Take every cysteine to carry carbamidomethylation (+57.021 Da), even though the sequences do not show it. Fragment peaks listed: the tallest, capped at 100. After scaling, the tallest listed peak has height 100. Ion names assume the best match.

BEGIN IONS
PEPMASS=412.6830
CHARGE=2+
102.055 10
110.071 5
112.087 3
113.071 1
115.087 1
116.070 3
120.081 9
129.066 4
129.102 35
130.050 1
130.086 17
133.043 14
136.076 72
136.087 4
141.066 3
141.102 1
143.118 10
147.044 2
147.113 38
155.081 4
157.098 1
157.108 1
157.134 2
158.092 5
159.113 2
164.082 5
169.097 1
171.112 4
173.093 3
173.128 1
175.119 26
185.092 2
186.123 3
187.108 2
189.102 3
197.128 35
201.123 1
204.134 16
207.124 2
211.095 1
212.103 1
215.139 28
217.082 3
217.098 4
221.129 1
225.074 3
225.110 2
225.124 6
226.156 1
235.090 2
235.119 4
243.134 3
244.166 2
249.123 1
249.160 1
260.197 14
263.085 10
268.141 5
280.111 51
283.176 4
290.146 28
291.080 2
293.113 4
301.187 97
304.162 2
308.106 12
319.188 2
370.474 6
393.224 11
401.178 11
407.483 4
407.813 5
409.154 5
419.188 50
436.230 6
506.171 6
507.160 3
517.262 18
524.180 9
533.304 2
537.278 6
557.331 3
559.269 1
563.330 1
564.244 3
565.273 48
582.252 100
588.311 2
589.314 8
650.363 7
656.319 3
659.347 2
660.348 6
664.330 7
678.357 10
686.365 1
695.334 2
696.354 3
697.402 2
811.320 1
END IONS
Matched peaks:
147.113 → y1
204.134 → y2
301.187 → y3
517.262 → y5
664.330 → y6
308.106 → b2
409.154 → b3
524.180 → b4
129.102 → y1-H2O
130.086 → y1-NH3
186.123 → y2-H2O
187.108 → y2-NH3
283.176 → y3-H2O
506.171 → b4-H2O
133.043 → a1
280.111 → a2
120.081 → imm F
ID: CFTDPGK
ID confidence: secure
Theoretical neutral mass: 823.3534 Da | Bonds covered: 6 of 6 | Residues the ladder does not order: none

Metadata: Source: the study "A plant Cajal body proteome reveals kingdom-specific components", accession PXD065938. Source organism: Nicotiana benthamiana. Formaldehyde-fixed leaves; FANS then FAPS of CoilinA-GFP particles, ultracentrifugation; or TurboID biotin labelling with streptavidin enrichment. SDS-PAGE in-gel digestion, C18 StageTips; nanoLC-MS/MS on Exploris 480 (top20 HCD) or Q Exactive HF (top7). The sample: material: leaf nuclear fractions and isolated Cajal bodies; extract: fluorescence-activated sorted nuclei and particles, crosslink reversed; method: label-free, Orbitrap Exploris 480, top20 HCD; pooled peak list. Digestion: trypsin. Processing: isotope clusters collapsed and converted to charge 1; other peaks left as measured.